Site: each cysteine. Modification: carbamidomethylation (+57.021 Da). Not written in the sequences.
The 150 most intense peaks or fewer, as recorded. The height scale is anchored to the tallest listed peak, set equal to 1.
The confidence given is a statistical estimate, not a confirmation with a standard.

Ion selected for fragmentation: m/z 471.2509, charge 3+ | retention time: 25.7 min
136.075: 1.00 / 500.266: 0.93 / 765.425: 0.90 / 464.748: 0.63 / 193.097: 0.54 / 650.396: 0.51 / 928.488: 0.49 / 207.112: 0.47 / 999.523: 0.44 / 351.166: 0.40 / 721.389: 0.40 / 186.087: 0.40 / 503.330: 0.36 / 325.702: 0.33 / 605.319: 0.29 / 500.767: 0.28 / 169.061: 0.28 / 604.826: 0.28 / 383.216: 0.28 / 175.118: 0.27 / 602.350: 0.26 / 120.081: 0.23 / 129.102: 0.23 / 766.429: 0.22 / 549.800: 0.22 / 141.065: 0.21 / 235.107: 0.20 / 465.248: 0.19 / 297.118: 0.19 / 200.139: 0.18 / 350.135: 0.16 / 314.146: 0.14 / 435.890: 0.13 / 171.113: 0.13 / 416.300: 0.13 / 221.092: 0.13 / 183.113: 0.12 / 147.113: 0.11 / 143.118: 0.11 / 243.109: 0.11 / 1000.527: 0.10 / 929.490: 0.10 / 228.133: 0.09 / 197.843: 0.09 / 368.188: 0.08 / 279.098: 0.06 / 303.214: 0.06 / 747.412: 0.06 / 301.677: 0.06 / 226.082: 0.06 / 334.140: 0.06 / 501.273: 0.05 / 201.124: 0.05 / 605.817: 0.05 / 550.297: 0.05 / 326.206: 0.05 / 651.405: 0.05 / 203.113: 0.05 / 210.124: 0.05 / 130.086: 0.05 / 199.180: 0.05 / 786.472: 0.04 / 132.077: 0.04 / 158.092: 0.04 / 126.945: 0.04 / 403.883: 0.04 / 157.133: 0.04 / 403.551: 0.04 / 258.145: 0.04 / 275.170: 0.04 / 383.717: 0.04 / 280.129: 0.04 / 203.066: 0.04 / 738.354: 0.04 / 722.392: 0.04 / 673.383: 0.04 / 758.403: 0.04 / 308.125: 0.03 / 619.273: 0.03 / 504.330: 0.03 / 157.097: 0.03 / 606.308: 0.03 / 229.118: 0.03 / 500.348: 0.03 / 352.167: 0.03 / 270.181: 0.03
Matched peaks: 175.118 [y_1], 303.214 [y_2], 416.300 [y_3], 503.330 [y_4], 650.396 [y_5], 325.702 [y_5++], 765.425 [y_6], 383.216 [y_6++], 928.488 [y_7], 464.748 [y_7++], 999.523 [y_8], 500.266 [y_8++], 549.800 [y_9++], 186.087 [b_2], 314.146 [b_3], 200.139 [y_3-NH3++], 747.412 [y_6-H2O], 604.826 [y_10-H2O++], 605.319 [y_10-NH3++], 169.061 [b_2-NH3], 297.118 [b_3-NH3], 158.092 [a_2], 143.118 [internal VA-CO], 171.113 [internal VA], 183.113 [internal SL-H2O], 201.124 [internal SL], 207.112 [internal AY-CO], 228.133 [internal QV], 235.107 [internal AY], 243.109 [internal NQ], 279.098 [internal YD], 350.135 [internal AYD], 120.081 [imm. F], 136.075 [imm. Y], 326.206 [y_5++ isotope], 383.717 [y_6++ isotope], 465.248 [y_7++ isotope], 500.767 [y_8++ isotope], 501.273 [y_8++ 2nd isotope], 504.330 [y_4 isotope], 550.297 [y_9++ isotope], 605.817 [y_10-NH3++ isotope], 651.405 [y_5 isotope], 766.429 [y_6 isotope], 929.490 [y_7 isotope], 1000.527 [y_8 isotope]
Top candidate: ANQVAYDFSLKR
Est. probability: 99%
Modifications: none | Chemical formula: C63H98N18O19 | Theoretical neutral mass: 1410.7256 Da | Precursor error: +3.8 ppm | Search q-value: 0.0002 | Observed mass: 1410.731 Da

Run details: Cleavage enzyme: trypsin. MS/MS fragmentation: HCD.